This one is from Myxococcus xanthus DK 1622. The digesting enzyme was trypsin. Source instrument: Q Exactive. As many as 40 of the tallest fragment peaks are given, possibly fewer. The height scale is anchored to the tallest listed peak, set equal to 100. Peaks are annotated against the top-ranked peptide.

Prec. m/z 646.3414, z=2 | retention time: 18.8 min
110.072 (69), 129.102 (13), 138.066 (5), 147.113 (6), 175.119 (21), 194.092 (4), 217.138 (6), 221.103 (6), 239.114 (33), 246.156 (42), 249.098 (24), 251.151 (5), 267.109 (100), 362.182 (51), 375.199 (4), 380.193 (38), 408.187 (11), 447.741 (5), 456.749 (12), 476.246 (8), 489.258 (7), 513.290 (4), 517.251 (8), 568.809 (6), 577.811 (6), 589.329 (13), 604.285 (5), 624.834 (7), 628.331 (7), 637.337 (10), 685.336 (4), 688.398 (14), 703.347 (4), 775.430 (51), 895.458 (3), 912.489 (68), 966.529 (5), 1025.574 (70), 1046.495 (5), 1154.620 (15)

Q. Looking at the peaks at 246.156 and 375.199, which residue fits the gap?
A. That is a gap of 129.043, so it matches glutamate (E) (residue mass 129.043).

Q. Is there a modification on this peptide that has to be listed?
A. None.

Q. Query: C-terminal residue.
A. Residue: arginine (R).

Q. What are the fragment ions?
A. y1 +R 175.12 | y2 +A 246.16 | y3 +E 375.20 | y4 +T 476.25 | y5 +L 589.33 | y6 +V 688.40 | y7 +S 775.43 | y8 +H 912.49 | y8++ 456.75 | y9 +I 1025.57 | y9++ 513.29 | y10 +E 1154.62 | y10++ 577.81 | b2 +HE 267.11 | b3 +I 380.19 | b4 +H 517.25 | b5 +S 604.29 | b6 +V 703.35 | y8-NH3 895.46 | y8-H2O++ 447.74 | y10-H2O++ 568.81 | b2-H2O 249.10 | b3-H2O 362.18 | b6-H2O 685.34 | a2 239.11 | a4 489.26 | precursor-H2O++ 637.34 | int. IH 251.15 | Imm-H 110.07

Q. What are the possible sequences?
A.
1) HEIHSVLTEAR	99%

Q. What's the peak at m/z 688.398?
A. At m/z 688.398: y6, corresponding to the last 6 residues (VLTEAR), charge 1+.

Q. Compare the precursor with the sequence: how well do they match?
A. Calculated m/z: 646.3413; error: +0.2 ppm.